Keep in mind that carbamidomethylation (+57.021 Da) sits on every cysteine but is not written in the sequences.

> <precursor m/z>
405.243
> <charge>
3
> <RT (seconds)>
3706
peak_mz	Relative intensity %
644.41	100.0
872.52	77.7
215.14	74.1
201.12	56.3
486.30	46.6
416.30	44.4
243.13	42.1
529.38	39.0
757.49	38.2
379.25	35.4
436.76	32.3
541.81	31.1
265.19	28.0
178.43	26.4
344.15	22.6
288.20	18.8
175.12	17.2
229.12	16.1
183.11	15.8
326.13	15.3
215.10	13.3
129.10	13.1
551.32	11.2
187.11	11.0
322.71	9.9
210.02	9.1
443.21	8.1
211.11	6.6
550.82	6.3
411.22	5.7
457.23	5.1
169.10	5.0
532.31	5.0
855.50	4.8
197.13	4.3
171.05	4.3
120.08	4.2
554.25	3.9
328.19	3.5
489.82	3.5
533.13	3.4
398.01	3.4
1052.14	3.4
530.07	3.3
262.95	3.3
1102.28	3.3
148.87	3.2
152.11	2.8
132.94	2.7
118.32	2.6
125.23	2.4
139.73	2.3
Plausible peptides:
1. LEVDIDIKIR: 99%
Modifications: none | Elemental formula: C54H96N14O17 | Theoretical neutral mass: 1212.7078 Da | Share of listed intensity explained: 84% | Cleavages seen: 9 of 9 | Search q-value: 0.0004 | Neutral mass: 1212.707 Da
Peak identities:
644.41 → y5+
872.52 → y7+
215.14 → a2+
201.12 → int. EV-CO
486.30 → y8++
416.30 → y3+
243.13 → b2+
529.38 → y4+
757.49 → y6+
379.25 → y6++
436.76 → y7++
541.81 → y9-H2O++
265.19 → y4++
344.15 → int. EVD
288.20 → y2+
175.12 → y1+
229.12 → int. EV
326.13 → int. EVD-H2O
215.10 → int. VD
187.11 → int. VD-CO
322.71 → y5++
443.21 → int. VDID
211.11 → int. EV-H2O
550.82 → y9++
457.23 → b4+
855.50 → y7-NH3+
328.19 → int. VDI

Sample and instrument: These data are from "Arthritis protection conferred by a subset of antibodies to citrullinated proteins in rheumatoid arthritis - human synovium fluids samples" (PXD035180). Sample source (organism): Homo sapiens. Sample details: material: synovial fluid, immunoprecipitated; clinical group: rheumatoid arthritis. The protein sample was treated with trypsin for digestion. MS instrument: Orbitrap Fusion Lumos | fragmentation: HCD.